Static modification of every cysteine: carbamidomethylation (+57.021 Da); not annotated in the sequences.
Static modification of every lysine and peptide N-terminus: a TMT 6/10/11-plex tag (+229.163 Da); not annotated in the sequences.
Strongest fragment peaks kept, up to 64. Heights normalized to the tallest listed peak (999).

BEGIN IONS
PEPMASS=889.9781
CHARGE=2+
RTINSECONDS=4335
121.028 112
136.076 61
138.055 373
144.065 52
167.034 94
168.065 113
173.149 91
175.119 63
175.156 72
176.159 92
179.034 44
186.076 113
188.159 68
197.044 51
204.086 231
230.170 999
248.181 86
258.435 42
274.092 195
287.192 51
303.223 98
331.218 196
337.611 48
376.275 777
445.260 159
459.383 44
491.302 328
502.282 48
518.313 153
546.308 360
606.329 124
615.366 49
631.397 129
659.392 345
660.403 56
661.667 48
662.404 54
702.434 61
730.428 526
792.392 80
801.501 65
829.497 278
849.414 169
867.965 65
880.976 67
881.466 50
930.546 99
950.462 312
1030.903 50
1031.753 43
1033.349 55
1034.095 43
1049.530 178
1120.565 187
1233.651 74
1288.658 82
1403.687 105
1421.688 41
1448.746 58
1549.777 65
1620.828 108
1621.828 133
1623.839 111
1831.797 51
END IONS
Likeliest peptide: TNTLAVTGGEDDK
Confidence in the match: very high
Elemental formula: C69[13C]8H129N17[15N]2O28; Error: -2.6 ppm; Matched intensity: 66%; Backbone bonds with an ion: 11 of 12; Taxon: Mus musculus; Observed mass: 1777.942 Da; Order not shown by the fragments: G9-E10
Matched peaks:
- whole tag, 230.17
- a1+, 303.22
- b1+, 331.22
- y1+, 376.28
- b2+, 445.26
- y2+, 491.30
- a3+, 518.31
- b3+, 546.31
- y3+, 606.33
- a4+, 631.40
- b4+, 659.39
- a5+, 702.43
- b5+, 730.43
- y5+, 792.39
- a6+, 801.50
- b6+, 829.50
- y6+, 849.41
- precursor-H2O++, 880.98
- precursor-NH3++, 881.47
- b7+, 930.55
- y7+, 950.46
- y8+, 1049.53
- y9+, 1120.57
- y10+, 1233.65
- b11+, 1288.66
- b12+, 1403.69
- y12+, 1448.75

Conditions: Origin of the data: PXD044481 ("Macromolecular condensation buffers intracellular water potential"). The sample material stems from Mus musculus. The proteins were cleaved with trypsin. Run on Q Exactive, fragmented with HCD.